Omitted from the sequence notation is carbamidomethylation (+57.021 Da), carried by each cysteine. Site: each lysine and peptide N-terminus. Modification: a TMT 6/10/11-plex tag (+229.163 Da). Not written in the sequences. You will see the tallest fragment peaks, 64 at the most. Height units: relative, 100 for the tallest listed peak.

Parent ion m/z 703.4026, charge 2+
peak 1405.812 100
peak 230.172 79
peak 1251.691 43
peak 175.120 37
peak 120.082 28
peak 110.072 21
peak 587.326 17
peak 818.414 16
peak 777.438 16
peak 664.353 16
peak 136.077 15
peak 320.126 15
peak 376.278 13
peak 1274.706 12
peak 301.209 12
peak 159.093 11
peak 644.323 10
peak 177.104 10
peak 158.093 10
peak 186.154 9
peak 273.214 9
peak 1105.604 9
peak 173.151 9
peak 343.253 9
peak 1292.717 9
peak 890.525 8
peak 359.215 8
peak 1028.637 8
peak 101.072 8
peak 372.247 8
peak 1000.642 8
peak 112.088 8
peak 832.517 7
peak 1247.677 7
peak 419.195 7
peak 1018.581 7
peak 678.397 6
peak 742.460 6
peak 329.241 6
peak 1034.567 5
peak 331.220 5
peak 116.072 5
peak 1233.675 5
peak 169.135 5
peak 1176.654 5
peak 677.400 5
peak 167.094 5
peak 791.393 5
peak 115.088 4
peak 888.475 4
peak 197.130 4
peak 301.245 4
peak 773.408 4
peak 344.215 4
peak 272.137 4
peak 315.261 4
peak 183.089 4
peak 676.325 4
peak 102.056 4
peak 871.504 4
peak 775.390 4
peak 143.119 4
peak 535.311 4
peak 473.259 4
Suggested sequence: AAYELLQVGGR
Confidence: secure
Runners-up: none found
PTMs: only the fixed ones | Chemical formula: C60[13C]4H105N16[15N]O18 | Calculated monoisotopic mass: 1404.7928 Da | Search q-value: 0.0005 | Protein's organism: Cupriavidus necator | Neutral mass: 1404.791 Da
Peak annotations: p 1405.812 | intact tag 230.172 | y1 175.120 | b5 777.438 | b4 664.353 | Y immonium 136.077 | b1 301.209 | y1-NH3 158.093 | a1 273.214 | y10 1105.604 | b6 890.525 | Q immonium 101.072 | b2 372.247 | R-NH3 immonium 112.088 | b7 1018.581 | y7 742.460 | y9 1034.567 | y3-NH3 272.137 | E immonium 102.056 | y8 871.504 | b3 535.311

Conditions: Taxonomy: Cupriavidus necator H16. The protease here was trypsin. The spectra were recorded on Q Exactive. The peak lists were processed by MaxQuant, which moves fragments of known charge to their 1+ m/z.